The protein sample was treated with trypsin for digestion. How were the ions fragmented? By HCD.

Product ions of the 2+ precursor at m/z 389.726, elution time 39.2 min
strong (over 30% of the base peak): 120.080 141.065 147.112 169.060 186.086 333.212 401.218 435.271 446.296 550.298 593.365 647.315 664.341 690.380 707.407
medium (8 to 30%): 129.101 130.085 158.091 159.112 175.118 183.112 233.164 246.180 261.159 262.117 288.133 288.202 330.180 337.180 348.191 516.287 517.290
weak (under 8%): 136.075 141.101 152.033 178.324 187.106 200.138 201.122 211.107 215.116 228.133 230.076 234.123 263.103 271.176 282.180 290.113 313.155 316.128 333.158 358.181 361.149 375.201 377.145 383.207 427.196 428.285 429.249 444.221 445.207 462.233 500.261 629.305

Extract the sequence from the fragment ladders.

Precursor at m/z 389.726 and 2+, hence neutral mass 777.437 Da.

From a start of water plus a proton (19.018), the y ions read from the C-terminal end:
y1 147.112: +128.094 = K
y2 246.180: +99.068 = V
y3 333.212: +87.032 = S
y4 446.296: +113.084 = L/I
y5 593.365: +147.069 = F
y6 707.407: +114.042 = N
MH+ - last y ion: 71.04 = A

From the N-terminus, the b series, with one proton (1.007) as its origin:
b2 186.086: +185.079 = maybe A + N, or G + Q; order not shown
b3 333.158: +147.072 = F

ANFISVK matches; calculated mass 777.438 Da. Note that the steps do not separate L from I.

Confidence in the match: secure
Ions assigned: 333.212 y3; 593.365 y5; 147.112 y1; 186.086 b2; 446.296 y4; 169.060 b2-NH3; 120.080 immonium F; 707.407 y6; 690.380 y6-NH3; 233.164 internal FI-CO; 330.180 internal FIS-H2O; 246.180 y2; 130.085 y1-NH3; 129.101 y1-H2O; 159.112 internal SV-CO; 348.191 internal FIS; 158.091 a2; 261.159 internal FI; 183.112 internal IS-H2O; 262.117 internal NF; 333.158 b3; 234.123 internal NF-CO; 375.201 internal NFI; 316.128 b3-NH3; 187.106 internal SV; 462.233 internal NFIS; 428.285 y4-H2O; 201.122 internal IS